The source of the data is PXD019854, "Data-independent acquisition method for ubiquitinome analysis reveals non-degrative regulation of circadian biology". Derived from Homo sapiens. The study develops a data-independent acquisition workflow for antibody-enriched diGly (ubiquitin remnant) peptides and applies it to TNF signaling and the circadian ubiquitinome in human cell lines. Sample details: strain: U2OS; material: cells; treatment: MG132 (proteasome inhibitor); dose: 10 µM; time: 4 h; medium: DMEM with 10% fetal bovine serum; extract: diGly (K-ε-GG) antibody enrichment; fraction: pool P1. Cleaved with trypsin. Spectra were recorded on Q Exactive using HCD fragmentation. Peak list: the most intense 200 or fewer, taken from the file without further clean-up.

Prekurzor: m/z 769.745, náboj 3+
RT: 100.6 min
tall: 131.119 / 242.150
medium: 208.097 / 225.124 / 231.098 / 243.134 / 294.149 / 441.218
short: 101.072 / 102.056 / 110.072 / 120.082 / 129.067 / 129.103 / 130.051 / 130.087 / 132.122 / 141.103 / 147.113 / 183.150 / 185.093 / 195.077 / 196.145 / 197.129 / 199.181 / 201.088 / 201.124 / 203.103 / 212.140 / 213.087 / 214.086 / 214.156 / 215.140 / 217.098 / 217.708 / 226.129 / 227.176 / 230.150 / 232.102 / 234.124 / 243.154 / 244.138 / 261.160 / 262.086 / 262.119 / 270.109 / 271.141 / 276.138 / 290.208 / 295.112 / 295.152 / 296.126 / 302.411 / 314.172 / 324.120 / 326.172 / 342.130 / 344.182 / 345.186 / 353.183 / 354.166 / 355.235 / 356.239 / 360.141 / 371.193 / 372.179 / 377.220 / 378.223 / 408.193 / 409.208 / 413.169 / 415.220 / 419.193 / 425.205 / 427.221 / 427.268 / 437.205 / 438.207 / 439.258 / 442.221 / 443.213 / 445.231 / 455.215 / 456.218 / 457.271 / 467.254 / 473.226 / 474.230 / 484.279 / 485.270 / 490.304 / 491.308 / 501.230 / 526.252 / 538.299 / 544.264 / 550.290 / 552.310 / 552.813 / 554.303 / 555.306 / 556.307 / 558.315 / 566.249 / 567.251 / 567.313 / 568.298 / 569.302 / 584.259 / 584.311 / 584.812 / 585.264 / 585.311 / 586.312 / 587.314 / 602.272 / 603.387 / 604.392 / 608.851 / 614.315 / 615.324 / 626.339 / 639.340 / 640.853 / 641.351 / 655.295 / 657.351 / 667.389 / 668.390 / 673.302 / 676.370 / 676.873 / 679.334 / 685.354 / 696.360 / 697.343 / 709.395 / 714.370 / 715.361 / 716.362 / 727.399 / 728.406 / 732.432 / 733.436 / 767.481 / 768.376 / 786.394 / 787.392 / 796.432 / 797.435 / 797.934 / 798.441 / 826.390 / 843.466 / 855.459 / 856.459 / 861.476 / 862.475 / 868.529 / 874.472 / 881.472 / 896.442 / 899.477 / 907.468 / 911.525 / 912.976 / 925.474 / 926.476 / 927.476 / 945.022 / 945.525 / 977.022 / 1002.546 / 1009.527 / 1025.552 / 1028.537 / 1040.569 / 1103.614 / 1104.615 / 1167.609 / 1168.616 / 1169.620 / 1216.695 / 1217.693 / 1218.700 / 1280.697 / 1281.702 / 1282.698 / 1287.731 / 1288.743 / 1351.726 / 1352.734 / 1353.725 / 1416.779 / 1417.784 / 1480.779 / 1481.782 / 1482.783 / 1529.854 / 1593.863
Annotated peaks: y1 (147.113); y2 (294.149); y3 (441.218); y4 (554.303); y5 (667.389); y6 (796.432); y7 (925.474); y8 (1167.609); y8^2+ (584.311); y9 (1280.697); y9^2+ (640.853); y10 (1351.726); y10^2+ (676.370); y11 (1480.779); y12 (1593.863); b2 (242.150); b3 (355.235); b4 (484.279); b6 (714.370); y1-H2O (129.103); y1-NH3 (130.087); y2-CH4SO (230.150); y2-H2O (276.138); y3-CH4SO (377.220); y4-CH4SO (490.304); y5-CH4SO (603.387); y6-CH4SO (732.432); y7-CH4SO (861.476); y7-H2O (907.468); y8-CH4SO (1103.614); y8-CH4SO^2+ (552.310); y9-CH4SO (1216.695); y9-CH4SO^2+ (608.851); y10-CH4SO (1287.731); y11-CH4SO (1416.779); y12-CH4SO (1529.854); b2-NH3 (225.124); b4-NH3 (467.254); b5-H2O (567.313); b5-NH3 (568.298); b6-H2O (696.360); b6-NH3 (697.343); b9-H2O (1009.527); a2 (214.156); int IEA (314.172); int LET-H2O (326.172); int ETE-H2O (342.130); int LET (344.182); int QLE-H2O (353.183); int EIE-H2O (354.166); int ETE (360.141); int QLE (371.193); int EIE (372.179); int ALK[GG] (427.268); int EIEA (443.213); int LETE (473.226); int LK[GG]E (485.270); int K[GG]EE (501.230); int EALK[GG] (556.307); int LK[GG]EE (614.315); imm Q (101.072); imm E (102.056); imm F (120.082); b2-NH3 iso1 (226.129); b2 iso1 (243.154); y2 iso1 (295.152); int LET iso1 (345.186); b3 iso1 (356.239); y3-CH4SO iso1 (378.223); y3 iso1 (442.221); int LETE iso1 (474.230); y4-CH4SO iso1 (491.308); y8-CH4SO^2+ iso1 (552.813); y4 iso1 (555.306); b5-NH3 iso1 (569.302); y8^2+ iso1 (584.812); y8^2+ iso2 (585.311); y5-CH4SO iso1 (604.392); int LK[GG]EE iso1 (615.324); y9^2+ iso1 (641.351); y5 iso1 (668.390); y10^2+ iso1 (676.873); y6-CH4SO iso1 (733.436); y6 iso1 (797.435); y6 iso2 (798.441); y7-CH4SO iso1 (862.475); y7 iso1 (926.476); y7 iso2 (927.476); y8-CH4SO iso1 (1104.615); y8 iso1 (1168.616); y8 iso2 (1169.620); y9-CH4SO iso1 (1217.693); y9-CH4SO iso2 (1218.700); y9 iso1 (1281.702); y9 iso2 (1282.698); y10-CH4SO iso1 (1288.743); y10 iso1 (1352.734); y11-CH4SO iso1 (1417.784); y11 iso1 (1481.782); y11 iso2 (1482.783)
Peptide call: LQLETEIEALK[GG]EELLFM[Oxidation]K (firm, 99%)
Calculated monoisotopic mass: 2306.2080 Da; Share of listed intensity explained: 61%; Cleavages seen: 15 of 17; Order taken from the database: L1-Q2, T5-E6